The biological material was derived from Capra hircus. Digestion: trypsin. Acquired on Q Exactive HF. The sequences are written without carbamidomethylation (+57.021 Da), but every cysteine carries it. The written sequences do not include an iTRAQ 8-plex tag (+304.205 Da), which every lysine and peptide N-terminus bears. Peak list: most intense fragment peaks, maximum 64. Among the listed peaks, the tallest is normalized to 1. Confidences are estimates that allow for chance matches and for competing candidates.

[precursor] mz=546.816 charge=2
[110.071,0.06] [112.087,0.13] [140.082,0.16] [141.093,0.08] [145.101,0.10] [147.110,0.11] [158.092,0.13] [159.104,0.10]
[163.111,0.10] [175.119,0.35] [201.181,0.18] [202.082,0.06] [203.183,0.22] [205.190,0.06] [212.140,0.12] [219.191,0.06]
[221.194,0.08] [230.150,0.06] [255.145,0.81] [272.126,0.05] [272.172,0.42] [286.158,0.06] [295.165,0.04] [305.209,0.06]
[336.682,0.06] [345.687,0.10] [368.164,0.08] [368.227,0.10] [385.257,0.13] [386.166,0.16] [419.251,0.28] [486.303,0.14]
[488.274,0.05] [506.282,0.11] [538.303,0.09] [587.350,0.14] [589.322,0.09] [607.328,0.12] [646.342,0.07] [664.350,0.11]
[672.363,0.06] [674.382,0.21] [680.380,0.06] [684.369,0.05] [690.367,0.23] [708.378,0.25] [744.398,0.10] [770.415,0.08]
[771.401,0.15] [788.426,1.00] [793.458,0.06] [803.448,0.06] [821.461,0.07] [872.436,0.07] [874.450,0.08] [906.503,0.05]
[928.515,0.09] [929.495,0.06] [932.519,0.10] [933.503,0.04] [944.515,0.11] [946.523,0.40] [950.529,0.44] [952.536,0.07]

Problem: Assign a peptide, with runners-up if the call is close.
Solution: NSTTLPR (very strong, 99%)

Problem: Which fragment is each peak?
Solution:
175.12: y1
272.17: y2
385.26: y3
486.30: y4
587.35: y5
674.38: y6
419.25: b1
506.28: b2
607.33: b3
708.38: b4
821.46: b5
158.09: y1-NH3
255.15: y2-NH3
368.23: y3-NH3
488.27: b2-H2O
589.32: b3-H2O
690.37: b4-H2O
803.45: b5-H2O
538.30: precursor-NH3++
112.09: imm R-NH3
305.21: whole tag